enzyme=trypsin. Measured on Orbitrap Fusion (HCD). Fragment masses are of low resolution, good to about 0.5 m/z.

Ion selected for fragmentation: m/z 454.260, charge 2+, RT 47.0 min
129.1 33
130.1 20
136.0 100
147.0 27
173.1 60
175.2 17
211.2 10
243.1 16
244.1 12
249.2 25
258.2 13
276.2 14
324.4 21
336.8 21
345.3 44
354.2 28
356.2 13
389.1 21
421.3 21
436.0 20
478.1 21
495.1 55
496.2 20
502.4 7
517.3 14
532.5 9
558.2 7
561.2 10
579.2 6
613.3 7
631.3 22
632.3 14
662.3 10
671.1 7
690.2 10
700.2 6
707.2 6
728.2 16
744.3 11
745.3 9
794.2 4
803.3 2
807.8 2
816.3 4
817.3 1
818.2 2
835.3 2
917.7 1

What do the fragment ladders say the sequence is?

Precursor record: m/z 454.260 | charge 2+ | neutral mass 906.505 Da.

The y series goes from the C-terminus, and its starting value is water plus a proton (19.018):
y1 147.0: +128.0 = K/Q
y2 276.2: +129.2 = E
y3 389.1: +112.9 = L/I
y4 502.4: +113.3 = L/I
y5 631.3: +128.9 = E
y6 744.3: +113.0 = L/I
From the final y ion to the whole peptide (MH+): 163.2 = Y

The peptide YLELLEK is the match, with a theoretical mass of 906.506 Da. Note that the steps do not separate L from I or K from Q.

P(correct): 0.99
Peak identities: y1-H2O (129.1), y1 (147.0), a2 (249.2), y2 (276.2), y3 (389.1), y4 (502.4), y5-H2O (613.3), y5 (631.3), y6 (744.3)